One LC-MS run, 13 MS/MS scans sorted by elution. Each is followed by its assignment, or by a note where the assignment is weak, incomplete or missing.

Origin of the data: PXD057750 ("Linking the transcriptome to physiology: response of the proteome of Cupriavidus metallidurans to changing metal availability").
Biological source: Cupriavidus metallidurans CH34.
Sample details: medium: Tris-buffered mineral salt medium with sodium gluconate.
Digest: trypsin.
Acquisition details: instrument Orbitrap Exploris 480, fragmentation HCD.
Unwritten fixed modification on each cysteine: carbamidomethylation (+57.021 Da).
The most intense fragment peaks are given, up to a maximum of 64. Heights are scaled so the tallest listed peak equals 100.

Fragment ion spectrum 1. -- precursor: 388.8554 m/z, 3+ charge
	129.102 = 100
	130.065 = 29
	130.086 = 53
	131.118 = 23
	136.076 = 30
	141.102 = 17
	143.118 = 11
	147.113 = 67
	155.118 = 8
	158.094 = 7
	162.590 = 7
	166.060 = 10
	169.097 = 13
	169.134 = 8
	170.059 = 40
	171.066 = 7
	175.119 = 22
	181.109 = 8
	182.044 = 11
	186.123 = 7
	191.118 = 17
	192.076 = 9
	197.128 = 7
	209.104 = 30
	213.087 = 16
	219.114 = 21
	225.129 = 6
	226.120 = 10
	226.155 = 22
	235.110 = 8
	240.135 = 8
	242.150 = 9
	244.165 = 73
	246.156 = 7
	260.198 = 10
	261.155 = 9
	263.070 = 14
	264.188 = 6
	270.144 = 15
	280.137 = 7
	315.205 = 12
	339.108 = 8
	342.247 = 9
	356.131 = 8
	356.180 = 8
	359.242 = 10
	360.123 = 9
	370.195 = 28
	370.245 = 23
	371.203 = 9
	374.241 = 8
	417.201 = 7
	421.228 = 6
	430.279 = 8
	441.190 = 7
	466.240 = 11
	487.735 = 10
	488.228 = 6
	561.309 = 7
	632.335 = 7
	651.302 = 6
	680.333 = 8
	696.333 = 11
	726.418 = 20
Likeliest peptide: unassigned

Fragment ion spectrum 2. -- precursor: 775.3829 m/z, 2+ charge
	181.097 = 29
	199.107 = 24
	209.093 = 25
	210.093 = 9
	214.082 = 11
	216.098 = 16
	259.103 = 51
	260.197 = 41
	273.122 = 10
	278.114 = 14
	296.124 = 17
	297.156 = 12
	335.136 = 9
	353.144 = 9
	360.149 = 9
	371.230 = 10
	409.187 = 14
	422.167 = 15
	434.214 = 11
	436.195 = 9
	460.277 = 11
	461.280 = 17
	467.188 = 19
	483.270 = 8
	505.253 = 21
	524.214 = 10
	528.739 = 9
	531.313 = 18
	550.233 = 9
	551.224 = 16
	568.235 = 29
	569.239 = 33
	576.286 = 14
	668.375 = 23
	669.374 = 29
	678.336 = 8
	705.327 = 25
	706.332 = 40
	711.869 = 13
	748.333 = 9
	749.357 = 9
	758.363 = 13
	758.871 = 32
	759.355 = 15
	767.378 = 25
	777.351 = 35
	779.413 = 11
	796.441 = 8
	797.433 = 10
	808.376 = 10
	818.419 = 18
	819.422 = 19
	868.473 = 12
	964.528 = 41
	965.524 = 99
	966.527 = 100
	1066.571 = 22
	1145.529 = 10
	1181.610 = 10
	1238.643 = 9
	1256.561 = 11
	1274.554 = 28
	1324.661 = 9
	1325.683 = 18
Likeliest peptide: unidentified

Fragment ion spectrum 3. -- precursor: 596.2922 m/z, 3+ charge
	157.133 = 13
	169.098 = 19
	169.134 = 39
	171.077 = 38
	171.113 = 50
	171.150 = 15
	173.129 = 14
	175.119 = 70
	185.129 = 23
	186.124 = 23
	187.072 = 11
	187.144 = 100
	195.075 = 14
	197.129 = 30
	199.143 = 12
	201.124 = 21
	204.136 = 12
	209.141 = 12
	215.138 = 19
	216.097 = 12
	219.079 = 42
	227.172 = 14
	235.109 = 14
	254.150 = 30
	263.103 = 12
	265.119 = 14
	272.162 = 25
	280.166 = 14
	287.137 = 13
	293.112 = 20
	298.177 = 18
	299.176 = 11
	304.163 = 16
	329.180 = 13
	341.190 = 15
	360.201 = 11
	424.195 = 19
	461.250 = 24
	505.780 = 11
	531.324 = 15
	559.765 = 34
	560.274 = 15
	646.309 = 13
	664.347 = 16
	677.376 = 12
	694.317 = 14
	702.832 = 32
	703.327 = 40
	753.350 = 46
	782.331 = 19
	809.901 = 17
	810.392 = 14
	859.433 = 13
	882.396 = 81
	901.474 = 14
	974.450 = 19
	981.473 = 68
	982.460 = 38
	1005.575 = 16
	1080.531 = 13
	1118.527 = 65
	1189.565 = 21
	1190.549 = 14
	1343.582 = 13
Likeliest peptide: not identified

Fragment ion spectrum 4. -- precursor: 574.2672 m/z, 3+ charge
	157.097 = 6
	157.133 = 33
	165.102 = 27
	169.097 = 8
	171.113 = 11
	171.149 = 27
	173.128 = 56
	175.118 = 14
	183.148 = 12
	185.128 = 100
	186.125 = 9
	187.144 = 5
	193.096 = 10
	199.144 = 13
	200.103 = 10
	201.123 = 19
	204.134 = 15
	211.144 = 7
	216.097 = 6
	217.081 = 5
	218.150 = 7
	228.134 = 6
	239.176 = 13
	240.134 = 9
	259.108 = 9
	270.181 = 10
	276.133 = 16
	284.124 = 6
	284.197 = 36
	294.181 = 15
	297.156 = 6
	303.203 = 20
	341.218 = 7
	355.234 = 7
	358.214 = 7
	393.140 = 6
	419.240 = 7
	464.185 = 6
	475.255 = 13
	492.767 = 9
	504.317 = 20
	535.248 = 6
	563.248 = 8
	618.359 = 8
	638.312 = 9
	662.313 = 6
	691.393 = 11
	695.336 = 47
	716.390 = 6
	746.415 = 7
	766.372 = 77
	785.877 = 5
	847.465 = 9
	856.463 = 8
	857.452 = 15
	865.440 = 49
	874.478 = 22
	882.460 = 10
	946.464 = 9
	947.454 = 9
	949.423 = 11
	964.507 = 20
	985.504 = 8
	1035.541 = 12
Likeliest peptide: no peptide assigned
A peptide near this m/z would explain some peaks: IAVVAGYGDVGK, 2+, precursor 574.82. Ions: b2 = 185.13, y2 = 204.13, b3 = 284.20, y3 = 303.20, y6 = 638.31, y7 = 695.34, y8 = 766.37, y9 = 865.44, y10 = 964.51, y11 = 1035.54

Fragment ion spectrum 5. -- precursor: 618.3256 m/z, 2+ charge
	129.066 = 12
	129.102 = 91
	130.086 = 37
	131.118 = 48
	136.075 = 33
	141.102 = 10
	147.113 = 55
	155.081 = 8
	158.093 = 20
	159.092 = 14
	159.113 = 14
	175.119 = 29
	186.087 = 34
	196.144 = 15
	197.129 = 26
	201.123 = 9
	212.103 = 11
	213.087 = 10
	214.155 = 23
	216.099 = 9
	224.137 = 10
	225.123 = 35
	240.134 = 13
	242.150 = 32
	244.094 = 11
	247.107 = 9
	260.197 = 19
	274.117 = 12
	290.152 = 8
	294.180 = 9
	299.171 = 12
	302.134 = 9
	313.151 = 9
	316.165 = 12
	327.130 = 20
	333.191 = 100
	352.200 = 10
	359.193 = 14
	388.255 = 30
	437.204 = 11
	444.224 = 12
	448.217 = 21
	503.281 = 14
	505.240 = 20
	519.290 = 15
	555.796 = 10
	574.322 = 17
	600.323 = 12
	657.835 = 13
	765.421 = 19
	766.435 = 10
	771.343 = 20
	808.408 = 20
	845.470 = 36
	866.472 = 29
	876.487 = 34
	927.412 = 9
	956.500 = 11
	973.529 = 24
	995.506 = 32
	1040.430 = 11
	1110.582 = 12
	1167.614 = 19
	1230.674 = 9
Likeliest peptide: unassigned

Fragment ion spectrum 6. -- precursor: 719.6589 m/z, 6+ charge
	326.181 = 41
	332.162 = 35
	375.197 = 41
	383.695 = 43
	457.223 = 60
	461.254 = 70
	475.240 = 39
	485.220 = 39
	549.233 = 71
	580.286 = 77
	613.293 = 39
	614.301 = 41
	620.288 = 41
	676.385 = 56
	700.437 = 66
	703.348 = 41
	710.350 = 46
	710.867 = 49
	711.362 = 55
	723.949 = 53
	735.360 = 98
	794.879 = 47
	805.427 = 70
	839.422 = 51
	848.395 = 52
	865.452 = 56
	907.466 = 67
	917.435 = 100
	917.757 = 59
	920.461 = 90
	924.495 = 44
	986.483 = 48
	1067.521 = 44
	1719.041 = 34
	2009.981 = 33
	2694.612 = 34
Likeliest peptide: unassigned

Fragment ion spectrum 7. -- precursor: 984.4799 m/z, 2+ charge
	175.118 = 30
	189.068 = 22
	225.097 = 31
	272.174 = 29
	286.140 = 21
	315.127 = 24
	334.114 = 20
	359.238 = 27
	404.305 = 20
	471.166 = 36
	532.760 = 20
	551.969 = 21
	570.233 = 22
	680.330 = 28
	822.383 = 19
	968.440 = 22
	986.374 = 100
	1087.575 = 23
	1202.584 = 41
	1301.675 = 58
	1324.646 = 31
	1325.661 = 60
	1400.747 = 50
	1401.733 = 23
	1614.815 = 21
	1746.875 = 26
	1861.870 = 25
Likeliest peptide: no peptide assigned

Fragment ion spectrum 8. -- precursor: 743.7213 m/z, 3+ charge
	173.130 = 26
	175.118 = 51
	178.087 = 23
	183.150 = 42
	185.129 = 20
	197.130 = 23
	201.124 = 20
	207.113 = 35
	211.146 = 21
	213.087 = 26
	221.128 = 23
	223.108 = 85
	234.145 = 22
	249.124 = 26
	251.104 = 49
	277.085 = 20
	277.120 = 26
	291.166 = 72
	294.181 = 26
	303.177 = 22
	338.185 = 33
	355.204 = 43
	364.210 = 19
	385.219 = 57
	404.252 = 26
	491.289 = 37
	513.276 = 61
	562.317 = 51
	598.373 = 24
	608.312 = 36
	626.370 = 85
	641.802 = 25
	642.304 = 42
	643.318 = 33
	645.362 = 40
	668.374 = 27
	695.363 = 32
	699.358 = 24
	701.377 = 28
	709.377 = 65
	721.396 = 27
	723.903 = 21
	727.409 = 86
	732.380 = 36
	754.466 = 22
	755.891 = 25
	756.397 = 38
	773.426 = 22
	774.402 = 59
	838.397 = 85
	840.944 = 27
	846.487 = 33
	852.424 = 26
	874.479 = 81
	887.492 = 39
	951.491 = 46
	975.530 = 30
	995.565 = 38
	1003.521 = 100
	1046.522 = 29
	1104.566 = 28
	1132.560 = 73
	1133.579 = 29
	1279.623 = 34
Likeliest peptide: GSFGSLAVIGGSHGM[+15.9949]TGAPLLGAR
Certainty: 70%
Peak identities: y1 = 175.12, y16(2+)+i = 756.40, y11-CH4SO = 995.57, y18(2+) = 840.94, y16(2+) = 755.89, y15(2+) = 699.36, y8 = 754.47, y3 = 303.18
Probable co-eluting peptide: RLDQITFEEM[+15.9949]LEM[+15.9949]ASLGSK, 3+, precursor 744.03. Ions: y2 = 234.15, y3 = 291.17, b3 = 385.22, y4 = 404.25, b4 = 513.28, y6 = 562.32, b6 = 727.41, y8 = 838.40, b7 = 874.48, b8 = 1003.52, b9 = 1132.56

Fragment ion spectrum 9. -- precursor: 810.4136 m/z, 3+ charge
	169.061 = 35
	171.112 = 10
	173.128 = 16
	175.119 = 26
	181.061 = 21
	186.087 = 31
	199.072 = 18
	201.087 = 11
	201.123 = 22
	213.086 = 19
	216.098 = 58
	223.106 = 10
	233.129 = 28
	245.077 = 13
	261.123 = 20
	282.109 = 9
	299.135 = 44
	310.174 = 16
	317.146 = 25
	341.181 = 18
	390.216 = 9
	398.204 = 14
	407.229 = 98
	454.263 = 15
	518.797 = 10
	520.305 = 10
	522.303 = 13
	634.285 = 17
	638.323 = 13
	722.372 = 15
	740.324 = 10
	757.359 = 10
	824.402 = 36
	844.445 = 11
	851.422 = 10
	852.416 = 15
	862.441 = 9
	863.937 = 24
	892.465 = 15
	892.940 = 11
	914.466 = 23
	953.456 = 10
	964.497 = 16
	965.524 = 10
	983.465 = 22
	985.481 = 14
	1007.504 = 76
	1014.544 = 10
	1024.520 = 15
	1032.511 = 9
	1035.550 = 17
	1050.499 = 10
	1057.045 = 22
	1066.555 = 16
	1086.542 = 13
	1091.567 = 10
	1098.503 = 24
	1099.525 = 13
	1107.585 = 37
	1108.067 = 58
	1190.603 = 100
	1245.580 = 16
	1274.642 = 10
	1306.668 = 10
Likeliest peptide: SQTVWTPRPADPELEAEFLSR
Certainty: 90%
Calculated monoisotopic mass: 2428.2023 Da
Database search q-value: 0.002
Peak identities: y10 = 1190.60, y17(2+) = 1007.50, b2 = 216.10, b3-H2O = 299.14, y1 = 175.12, b3 = 317.15, y15(2+) = 863.94, y16(2+) = 914.47, y18(2+) = 1057.05, b2-NH3 = 199.07, b9-H2O = 1035.55, y8 = 964.50, y6 = 722.37, b4-H2O = 398.20, y4 = 522.30, y7 = 851.42

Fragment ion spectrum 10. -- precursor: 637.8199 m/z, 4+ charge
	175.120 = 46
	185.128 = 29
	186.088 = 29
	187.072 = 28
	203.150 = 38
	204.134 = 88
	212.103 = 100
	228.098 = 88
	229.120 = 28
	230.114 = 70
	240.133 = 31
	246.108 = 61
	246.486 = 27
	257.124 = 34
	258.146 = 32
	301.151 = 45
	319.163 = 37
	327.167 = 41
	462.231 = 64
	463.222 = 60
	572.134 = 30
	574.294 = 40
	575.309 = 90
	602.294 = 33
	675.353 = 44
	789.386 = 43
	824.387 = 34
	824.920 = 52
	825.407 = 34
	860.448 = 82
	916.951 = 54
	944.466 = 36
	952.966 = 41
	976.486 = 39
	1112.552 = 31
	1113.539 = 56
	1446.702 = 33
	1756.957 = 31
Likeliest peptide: GLSSAASAANAAIDHVHDWVLGSNGK
Certainty: 90%
Calculated monoisotopic mass: 2547.2466 Da
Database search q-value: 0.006
Peak identities: internal-SAA-H2O = 212.10, y6 = 575.31, internal-SSA-H2O = 228.10, y2 = 204.13, y8 = 860.45, internal-SAA = 230.11, y5 = 462.23, internal-SSA = 246.11, y17(2+) = 916.95, y3-NH3 = 301.15, b4-H2O = 327.17, b7 = 574.29, internal-AAN = 257.12, y13-NH3 = 1446.70, b3 = 258.15, b3-H2O = 240.13, y10 = 1112.55

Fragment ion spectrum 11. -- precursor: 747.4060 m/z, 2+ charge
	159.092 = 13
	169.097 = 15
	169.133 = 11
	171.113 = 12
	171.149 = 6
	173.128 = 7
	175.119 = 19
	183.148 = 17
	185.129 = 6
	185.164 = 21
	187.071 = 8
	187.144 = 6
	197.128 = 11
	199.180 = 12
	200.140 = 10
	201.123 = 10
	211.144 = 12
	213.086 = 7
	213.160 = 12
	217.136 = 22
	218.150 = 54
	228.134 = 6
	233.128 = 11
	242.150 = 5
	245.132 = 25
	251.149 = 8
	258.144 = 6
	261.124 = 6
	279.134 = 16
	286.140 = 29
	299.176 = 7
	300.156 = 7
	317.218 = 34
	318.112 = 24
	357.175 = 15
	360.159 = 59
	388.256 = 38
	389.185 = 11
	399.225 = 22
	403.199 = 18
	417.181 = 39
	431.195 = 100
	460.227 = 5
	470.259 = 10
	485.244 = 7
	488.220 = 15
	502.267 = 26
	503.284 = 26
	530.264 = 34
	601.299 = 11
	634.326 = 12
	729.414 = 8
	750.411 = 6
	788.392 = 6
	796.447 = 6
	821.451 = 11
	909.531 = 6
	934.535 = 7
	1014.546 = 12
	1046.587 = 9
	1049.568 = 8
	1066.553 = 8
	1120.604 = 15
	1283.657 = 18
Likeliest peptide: LPYADLAFEVLSR
Certainty: 90%
Calculated monoisotopic mass: 1492.7926 Da
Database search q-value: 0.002
Peak identities: y1 = 175.12, y11 = 1283.66, a2 = 183.15, y10 = 1120.60, b2 = 211.14, y7 = 821.45, y9 = 1049.57, y8 = 934.54, y6 = 750.41

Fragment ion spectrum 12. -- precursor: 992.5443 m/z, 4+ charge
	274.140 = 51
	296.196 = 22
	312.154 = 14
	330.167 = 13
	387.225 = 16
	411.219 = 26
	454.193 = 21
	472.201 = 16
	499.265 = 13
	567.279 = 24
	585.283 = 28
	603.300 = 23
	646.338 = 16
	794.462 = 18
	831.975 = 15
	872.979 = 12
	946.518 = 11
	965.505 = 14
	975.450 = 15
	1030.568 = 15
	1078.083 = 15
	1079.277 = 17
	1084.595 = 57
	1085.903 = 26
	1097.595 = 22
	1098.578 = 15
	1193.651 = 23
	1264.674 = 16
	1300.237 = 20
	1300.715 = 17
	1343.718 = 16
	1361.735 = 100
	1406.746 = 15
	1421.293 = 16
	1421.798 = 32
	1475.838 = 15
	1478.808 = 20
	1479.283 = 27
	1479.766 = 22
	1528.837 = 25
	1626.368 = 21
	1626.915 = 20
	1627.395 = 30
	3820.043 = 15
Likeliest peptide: SSVISEIPVVDGSVSSLRPPALWTKPAYAGTIEALEVK
Certainty: 90%
Calculated monoisotopic mass: 3966.1354 Da
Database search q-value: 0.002
Peak identities: y13 = 1361.74, y31(3+) = 1084.60, b3 = 274.14, y27(2+)+i = 1421.80, b6-H2O = 585.28, y11 = 1193.65, b6 = 603.30, internal-PVV = 296.20, y31(2+) = 1626.37, y28(2+) = 1478.81, y13-H2O = 1343.72, y27(2+) = 1421.29, b4 = 387.23, y12 = 1264.67, y20(2+) = 1078.08, y10 = 1030.57, internal-ISE-H2O = 312.15, internal-ISE = 330.17, b19-H2O(2+) = 946.52

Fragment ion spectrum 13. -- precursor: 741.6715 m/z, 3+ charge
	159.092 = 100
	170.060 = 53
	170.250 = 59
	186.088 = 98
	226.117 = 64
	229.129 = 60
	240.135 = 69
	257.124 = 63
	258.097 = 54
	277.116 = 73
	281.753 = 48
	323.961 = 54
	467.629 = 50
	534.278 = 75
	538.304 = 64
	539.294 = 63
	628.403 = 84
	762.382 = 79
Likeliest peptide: no reliable match